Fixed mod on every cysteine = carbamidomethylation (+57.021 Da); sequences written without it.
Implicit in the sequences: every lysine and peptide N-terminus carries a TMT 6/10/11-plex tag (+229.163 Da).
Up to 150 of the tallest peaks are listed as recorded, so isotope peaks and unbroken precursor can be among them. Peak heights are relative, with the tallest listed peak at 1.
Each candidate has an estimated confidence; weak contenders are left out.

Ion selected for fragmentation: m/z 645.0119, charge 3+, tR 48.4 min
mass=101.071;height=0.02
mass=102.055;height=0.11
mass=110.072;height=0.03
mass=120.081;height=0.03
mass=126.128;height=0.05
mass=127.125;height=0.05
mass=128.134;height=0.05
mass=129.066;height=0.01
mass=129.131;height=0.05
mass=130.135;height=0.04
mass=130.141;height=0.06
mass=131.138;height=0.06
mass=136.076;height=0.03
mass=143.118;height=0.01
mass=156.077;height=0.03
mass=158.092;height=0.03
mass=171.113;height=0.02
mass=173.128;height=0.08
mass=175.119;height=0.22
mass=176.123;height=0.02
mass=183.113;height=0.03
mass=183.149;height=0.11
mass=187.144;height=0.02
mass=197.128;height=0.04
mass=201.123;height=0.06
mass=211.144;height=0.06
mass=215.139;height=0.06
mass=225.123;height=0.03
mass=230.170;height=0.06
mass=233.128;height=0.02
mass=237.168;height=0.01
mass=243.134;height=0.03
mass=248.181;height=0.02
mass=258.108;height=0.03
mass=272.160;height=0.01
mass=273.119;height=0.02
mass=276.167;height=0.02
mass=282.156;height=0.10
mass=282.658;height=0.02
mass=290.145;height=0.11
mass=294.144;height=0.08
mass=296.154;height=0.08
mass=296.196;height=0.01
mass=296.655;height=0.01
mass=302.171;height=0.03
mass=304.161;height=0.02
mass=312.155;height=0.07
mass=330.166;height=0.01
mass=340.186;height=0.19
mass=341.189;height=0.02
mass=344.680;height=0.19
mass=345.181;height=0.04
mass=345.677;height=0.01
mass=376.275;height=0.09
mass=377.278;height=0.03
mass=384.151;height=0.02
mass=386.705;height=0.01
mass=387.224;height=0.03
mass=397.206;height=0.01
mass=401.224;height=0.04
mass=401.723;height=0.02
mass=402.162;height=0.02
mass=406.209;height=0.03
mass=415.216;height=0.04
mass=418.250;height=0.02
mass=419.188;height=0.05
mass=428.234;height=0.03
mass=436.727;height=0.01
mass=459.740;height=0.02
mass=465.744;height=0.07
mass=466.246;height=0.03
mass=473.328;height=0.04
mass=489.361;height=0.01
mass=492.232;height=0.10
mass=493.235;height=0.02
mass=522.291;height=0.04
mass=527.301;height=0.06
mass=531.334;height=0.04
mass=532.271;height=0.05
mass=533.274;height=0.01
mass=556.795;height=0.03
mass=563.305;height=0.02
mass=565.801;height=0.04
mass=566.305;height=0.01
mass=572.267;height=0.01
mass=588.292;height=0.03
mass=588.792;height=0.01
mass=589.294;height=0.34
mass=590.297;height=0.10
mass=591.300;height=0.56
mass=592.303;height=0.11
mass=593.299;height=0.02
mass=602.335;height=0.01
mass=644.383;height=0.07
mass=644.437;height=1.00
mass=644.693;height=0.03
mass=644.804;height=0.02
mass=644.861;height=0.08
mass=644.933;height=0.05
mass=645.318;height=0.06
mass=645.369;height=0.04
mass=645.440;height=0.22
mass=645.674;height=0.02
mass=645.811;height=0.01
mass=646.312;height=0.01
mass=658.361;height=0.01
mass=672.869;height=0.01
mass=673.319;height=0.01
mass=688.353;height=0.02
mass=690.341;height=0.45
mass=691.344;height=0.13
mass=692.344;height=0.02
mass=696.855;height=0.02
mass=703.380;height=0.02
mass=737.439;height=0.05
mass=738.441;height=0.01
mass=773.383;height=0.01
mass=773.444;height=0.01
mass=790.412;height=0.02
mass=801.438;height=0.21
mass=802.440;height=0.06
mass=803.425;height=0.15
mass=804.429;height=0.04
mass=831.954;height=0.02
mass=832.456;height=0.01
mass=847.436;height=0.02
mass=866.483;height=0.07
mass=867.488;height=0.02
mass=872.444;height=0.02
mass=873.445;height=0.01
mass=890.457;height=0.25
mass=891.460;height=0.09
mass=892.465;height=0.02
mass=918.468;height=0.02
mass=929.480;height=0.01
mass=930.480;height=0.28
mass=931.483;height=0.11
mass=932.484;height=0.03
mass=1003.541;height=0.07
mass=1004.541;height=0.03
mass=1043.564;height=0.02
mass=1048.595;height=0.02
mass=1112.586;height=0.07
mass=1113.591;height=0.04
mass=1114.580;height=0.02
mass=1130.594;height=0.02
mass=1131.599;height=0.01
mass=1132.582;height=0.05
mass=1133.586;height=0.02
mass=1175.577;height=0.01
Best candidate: M(+15.99)DVPIEISITGIEDR (0.99)
Formula: C80[13C]4H142N19[15N]O29S
Calculated monoisotopic mass: 1932.0077 Da
Explained intensity: 64%
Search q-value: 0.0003
Source protein: HPF/RaiA family ribosome-associated protein (DQK91_18340, A0A6P1ZBH0)
Residues: 1-15
Organism: Oceanidesulfovibrio marinus
Peak labels: y1 = 175.12 | y2 = 290.15 | y3 = 419.19 | y4 = 532.27 | y5 = 589.29 | y6 = 690.34 | y6(2+) = 345.68 | y7 = 803.43 | y8 = 890.46 | y9 = 1003.54 | y10 = 1132.58 | b2 = 492.23 | b3 = 591.30 | b4 = 688.35 | b5 = 801.44 | b6 = 930.48 | b7 = 1043.56 | b8 = 1130.59 | y1-NH3 = 158.09 | y2-NH3 = 273.12 | y3-NH3 = 402.16 | y5-NH3 = 572.27 | y6-NH3 = 673.32 | y8-H2O = 872.44 | y8-H2O(2+) = 436.73 | y10-H2O = 1114.58 | b2-CH4SO = 428.23 | b3-CH4SO = 527.30 | b5-CH4SO = 737.44 | b6-CH4SO = 866.48 | b8-H2O = 1112.59 | a3 = 563.31 | a5 = 773.44 | GI-CO internal = 143.12 | GI internal = 171.11 | IS-CO internal = 173.13 | IS-H2O internal = 183.11 | PI-CO internal = 183.15 | IT-CO internal = 187.14 | VP internal = 197.13 | IS internal = 201.12 | PI internal = 211.14 | IT internal = 215.14 | IE-H2O internal = 225.12 | IE internal = 243.13 | ITG internal = 272.16 | SIT internal = 302.17 | DVP internal = 312.16 | EIS internal = 330.17 | PIE internal = 340.19 | E immonium = 102.06 | whole tag = 230.17 | reporter = 126.13 | reporter = 127.13 | reporter = 128.13 | reporter = 129.13 | reporter = 130.14 | reporter = 130.14 | reporter = 131.14 | y1 M+1 = 176.12 | PIE internal M+1 = 341.19 | b2 M+1 = 493.24 | y4 M+1 = 533.27 | y5 M+1 = 590.30 | b3 M+1 = 592.30 | y6 M+1 = 691.34 | y6 M+2 = 692.34 | b5-CH4SO M+1 = 738.44 | b5 M+1 = 802.44 | y7 M+1 = 804.43 | b6-CH4SO M+1 = 867.49 | y8-H2O M+1 = 873.45 | y8 M+1 = 891.46 | y8 M+2 = 892.47 | b6 M+1 = 931.48 | b6 M+2 = 932.48 | y9 M+1 = 1004.54 | b8-H2O M+1 = 1113.59 | b8 M+1 = 1131.60 | y10 M+1 = 1133.59

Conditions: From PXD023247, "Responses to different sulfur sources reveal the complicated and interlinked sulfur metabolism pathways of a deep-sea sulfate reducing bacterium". Sample organism: Oceanidesulfovibrio marinus. Experimental condition: run type: fraction series; strain: CS1; material: cells. The digest was prepared with trypsin. MS instrument: Q Exactive Plus | fragmentation: HCD.